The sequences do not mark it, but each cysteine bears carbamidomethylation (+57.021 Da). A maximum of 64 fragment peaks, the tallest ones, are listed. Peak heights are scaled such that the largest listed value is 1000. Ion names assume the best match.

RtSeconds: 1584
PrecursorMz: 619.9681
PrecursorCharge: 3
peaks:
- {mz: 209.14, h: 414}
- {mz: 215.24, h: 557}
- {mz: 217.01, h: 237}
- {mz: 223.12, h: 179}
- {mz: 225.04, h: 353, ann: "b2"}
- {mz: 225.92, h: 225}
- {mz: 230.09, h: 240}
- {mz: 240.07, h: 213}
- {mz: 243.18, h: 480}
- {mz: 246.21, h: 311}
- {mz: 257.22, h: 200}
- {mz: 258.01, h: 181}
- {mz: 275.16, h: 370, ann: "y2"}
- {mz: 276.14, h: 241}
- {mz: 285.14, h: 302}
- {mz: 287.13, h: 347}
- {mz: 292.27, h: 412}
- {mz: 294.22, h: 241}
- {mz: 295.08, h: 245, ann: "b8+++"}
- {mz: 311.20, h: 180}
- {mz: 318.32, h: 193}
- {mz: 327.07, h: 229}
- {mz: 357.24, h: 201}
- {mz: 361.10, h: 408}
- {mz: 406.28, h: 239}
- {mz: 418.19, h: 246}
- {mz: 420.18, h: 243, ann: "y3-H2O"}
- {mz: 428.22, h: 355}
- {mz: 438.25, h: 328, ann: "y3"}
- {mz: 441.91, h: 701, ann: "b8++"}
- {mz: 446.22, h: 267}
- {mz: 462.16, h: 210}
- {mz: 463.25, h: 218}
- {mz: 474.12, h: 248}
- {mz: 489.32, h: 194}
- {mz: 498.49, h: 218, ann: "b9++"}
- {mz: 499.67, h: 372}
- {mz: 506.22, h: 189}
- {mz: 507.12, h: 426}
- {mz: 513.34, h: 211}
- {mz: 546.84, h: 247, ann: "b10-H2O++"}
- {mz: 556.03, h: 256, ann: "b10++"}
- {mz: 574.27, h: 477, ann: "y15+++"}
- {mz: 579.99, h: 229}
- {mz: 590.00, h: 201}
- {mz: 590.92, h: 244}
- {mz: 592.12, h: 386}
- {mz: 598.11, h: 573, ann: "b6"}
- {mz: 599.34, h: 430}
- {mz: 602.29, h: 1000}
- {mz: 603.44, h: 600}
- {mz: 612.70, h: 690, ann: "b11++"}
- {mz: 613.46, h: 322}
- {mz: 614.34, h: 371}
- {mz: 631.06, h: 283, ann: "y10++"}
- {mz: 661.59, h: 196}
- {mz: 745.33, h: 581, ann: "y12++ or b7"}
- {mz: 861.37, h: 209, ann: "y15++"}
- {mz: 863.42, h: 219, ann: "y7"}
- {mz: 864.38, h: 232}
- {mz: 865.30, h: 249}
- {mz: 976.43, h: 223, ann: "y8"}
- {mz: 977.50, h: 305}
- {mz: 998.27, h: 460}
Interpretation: HSGSNDFHIDNPVYKK
Confidence in the match: 99%
Not ruled out: none
Elemental formula: C82H120N24O26
Intensity explained: 30%
Protein match: Protein DltD (dltD, P39578)
Residues: 254-269
Organism: Bacillus subtilis
Observed mass: 1856.882 Da

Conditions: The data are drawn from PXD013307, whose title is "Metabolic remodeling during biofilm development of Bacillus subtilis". Derived from Bacillus subtilis subsp. subtilis NCIB 3610 = ATCC 6051 = DSM 10. Recorded for this sample: strain: NCIB 3610; material: pellicle biofilm cells; time: 28 h. Proteolytic enzyme: trypsin. Frag. method: HCD. The fragment scans are low resolution (about ±0.5 m/z).